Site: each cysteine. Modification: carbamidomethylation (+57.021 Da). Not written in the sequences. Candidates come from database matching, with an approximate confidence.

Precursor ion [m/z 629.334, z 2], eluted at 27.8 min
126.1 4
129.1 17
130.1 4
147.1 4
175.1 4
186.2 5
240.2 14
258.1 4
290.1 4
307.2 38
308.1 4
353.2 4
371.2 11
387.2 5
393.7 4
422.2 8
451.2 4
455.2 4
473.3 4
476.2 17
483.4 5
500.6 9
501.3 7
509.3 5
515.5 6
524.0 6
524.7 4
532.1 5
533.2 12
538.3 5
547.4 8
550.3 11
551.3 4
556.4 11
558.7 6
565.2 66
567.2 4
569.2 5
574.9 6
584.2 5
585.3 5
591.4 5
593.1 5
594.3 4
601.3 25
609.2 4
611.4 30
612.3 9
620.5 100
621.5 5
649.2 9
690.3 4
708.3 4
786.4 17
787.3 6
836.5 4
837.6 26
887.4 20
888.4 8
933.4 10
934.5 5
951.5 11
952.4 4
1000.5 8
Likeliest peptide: EKLTHVKDCK (secure)
Modifications: only the fixed ones; Chemical formula: C53H92N16O17S; Calculated monoisotopic mass: 1256.6547 Da; Explained intensity: 63%; Backbone bonds with an ion: 9 of 9; Species: Mus musculus; Order not fixed by the main ion series: none
Marked peaks:
620.5,prec-H2O++
565.2,y9++
307.2,y2
887.4,y7
476.2,b8++
786.4,y6
129.1,y1-H2O
240.2,b2-H2O
533.2,y4-NH3
951.5,b8
550.3,y4
371.2,b3
933.4,b8-H2O
649.2,y5
888.4,y7 isotope
422.2,y3
1000.5,y8
787.3,y6 isotope
591.4,b5-H2O
393.7,y6++
147.1,y1
952.4,b8 isotope
353.2,b3-H2O
551.3,y4 isotope
455.2,b4-NH3
290.1,y2-NH3
258.1,b2
690.3,b6-H2O
836.5,b7

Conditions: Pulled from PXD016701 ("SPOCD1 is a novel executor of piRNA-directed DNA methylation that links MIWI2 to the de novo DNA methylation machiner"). Source species: Mus musculus. The sample: material: foetal testis; time: embryonic day 16.5; genotype: Spocd1 HA-tagged (Spocd1HA/+); treatment: benzonase; extract: anti-HA immunoprecipitation. The protein sample was treated with trypsin for digestion. Fragmentation was carried out by HCD, with Orbitrap Fusion Lumos as the instrument. Low-resolution MS/MS; allow 0.5 m/z on fragment masses.